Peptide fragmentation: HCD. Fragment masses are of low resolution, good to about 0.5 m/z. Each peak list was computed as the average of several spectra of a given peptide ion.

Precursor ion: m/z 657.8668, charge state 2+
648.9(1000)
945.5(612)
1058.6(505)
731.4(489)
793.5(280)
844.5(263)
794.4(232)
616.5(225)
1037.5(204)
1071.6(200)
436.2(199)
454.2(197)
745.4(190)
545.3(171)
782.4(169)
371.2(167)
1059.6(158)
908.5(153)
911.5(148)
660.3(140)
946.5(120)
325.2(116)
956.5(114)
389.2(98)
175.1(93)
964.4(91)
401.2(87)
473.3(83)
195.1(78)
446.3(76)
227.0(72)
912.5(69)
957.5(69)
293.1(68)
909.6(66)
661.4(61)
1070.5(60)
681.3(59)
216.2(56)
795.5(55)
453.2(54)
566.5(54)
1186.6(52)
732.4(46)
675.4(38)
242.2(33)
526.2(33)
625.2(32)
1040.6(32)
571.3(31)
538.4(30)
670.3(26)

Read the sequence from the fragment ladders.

Precursor m/z = 657.8668, charge = 2+, neutral mass = 1313.719 Da.

With water plus a proton (19.018) as the starting point, the y ladder from the C-terminus reads:
y? 446.3: +427.3 = residues left unassigned
y? 545.3: +99.0 = V
y? 660.3: +115.0 = D
y? 731.4: +71.1 = A
y? 844.5: +113.1 = L/I
y? 945.5: +101.0 = T
y? 1058.6: +113.1 = L/I
y? 1186.6: +128.0 = K/Q
Mass difference, last y ion to MH+: 128.1 = K/Q

Sequence with mass gaps: (K/Q)(K/Q)LTLADV(427.3 Da). Leu and Ile weigh the same, so both are written L.

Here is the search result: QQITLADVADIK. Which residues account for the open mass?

ADIK accounts for the 427.3 gap (calc. 427.243).
The peptide's calculated mass is 1313.719 Da.

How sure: 99%
Peak labels: {"y4": 446.3, "y5": 545.3, "y6": 660.3, "y7": 731.4, "y8": 844.5, "y9": 945.5, "y9(2+)": 473.3, "y10": 1058.6, "y11": 1186.6, "y2-H2O": 242.2, "y10-H2O": 1040.6, "b4-H2O": 453.2, "b4-NH3": 454.2, "b5-H2O": 566.5, "b10-H2O": 1037.5, "parent-H2O(2+)": 648.9, "y6+i": 661.4, "y7+i": 732.4, "y9+i": 946.5, "y10+i": 1059.6}